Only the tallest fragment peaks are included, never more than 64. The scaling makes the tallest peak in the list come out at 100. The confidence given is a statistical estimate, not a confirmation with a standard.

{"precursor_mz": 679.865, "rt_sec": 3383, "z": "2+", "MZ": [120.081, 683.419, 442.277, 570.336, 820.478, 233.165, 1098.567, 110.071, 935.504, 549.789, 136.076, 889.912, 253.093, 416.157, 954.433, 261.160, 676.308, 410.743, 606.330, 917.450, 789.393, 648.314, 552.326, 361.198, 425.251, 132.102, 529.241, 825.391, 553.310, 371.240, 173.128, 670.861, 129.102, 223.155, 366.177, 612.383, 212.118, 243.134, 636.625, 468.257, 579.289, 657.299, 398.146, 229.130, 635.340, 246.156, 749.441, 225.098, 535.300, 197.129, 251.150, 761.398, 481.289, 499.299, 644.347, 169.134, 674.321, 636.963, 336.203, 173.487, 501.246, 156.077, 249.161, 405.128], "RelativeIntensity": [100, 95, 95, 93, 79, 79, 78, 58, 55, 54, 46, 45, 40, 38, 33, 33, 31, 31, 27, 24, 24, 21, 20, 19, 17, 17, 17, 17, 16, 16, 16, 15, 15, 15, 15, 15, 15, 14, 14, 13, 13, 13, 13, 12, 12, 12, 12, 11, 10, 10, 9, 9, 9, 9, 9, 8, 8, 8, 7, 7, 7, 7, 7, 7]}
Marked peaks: 246.16 y2 +RA | 442.28 y4 +PV | 570.34 y5 +Q | 683.42 y6 +I | 820.48 y7 +H | 410.74 y7++ | 935.50 y8 +D | 468.26 y8++ | 1098.57 y9 +Y | 549.79 y9++ | 606.33 y10++ +L | 261.16 b2 +FL | 676.31 b5 +YDH | 789.39 b6 +I | 917.45 b7 +Q | 635.34 b10++ +PVR | 229.13 y2-NH3 | 425.25 y4-NH3 | 553.31 y5-NH3 | 233.17 a2 | 648.31 a5 | 761.40 a6 | 670.86 precursor-H2O++ | 169.13 int. PV-CO | 197.13 int. PV | 223.16 int. HI-CO | 225.10 int. DH-CO | 251.15 int. HI | 253.09 int. DH | 366.18 int. DHI | 416.16 int. YDH | 481.29 int. QPVR | 529.24 int. LYDH | 110.07 H immonium | 120.08 F immonium | 136.08 Y immonium
Potential peptides:
1. FLYDHIQPVRA (confident)
Modifications: none; Elemental formula: C64H95N17O16; Explained intensity: 77%; Organism: Homo sapiens; Neutral mass: 1357.715 Da

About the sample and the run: The material is from Homo sapiens. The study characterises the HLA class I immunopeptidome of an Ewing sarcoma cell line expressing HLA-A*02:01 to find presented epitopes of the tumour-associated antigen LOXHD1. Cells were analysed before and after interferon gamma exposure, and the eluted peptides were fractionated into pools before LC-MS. Conditions of this sample: run type: fraction series; strain: SK-N-MC expressing HLA-A*02:01; material: cells; health: Ewing sarcoma; treatment: interferon gamma; dose: 100 IU/mL; time: 24 h; extract: HLA class I peptides (bb7.2 immunoprecipitation); fraction: 10. A protease was not used on the sample before the peptides were measured. Instrument and fragmentation method: Orbitrap Fusion, HCD.